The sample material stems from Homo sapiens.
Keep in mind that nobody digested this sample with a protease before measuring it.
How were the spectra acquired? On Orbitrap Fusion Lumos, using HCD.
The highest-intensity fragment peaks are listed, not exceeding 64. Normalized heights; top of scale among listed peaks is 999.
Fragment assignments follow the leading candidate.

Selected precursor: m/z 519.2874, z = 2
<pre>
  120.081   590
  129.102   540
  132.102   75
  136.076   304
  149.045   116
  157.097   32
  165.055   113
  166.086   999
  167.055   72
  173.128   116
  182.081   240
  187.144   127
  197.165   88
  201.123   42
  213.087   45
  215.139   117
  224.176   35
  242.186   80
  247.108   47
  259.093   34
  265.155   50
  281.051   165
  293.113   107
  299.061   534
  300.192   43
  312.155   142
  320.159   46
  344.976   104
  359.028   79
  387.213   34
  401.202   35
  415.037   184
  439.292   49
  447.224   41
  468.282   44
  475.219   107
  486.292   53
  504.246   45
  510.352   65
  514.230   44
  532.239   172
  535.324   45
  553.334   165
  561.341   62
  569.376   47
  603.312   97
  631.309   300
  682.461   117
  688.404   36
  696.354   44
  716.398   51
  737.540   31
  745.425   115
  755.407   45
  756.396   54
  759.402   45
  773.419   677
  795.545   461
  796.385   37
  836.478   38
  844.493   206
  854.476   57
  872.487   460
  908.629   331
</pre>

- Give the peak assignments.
  y1 at 166.086; y2 at 265.155; y7 at 796.385; b2 at 242.186; b5 at 553.334; b6 at 716.398; b7 at 773.419; b7^2 at 387.213; b8 at 872.487; b2-H2O at 224.176; b5-H2O at 535.324; b7-H2O at 755.407; b7-NH3 at 756.396; b8-H2O at 854.476; a6 at 688.404; a7 at 745.425; a8 at 844.493; PDV internal at 312.155; VYG internal at 320.159; PDVY internal at 475.219; PDVYG internal at 532.239; PDVYGV internal at 631.309; Imm-F at 120.081; Imm-Y at 136.076

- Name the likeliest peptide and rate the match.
  KLPDVYGVF (firm, 99%)

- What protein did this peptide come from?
  Dolichyl-diphosphooligosaccharide--protein glycosyltransferase 48 kDa subunit (DDOST, P39656), residues 380 to 388.

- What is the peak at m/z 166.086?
  m/z 166.086 corresponds to y1, i.e. the last residue (F), charge 1+.

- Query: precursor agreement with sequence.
  The error is +0.9 ppm relative to the theoretical m/z of 519.2869.

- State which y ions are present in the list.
  y1, y2 and y7.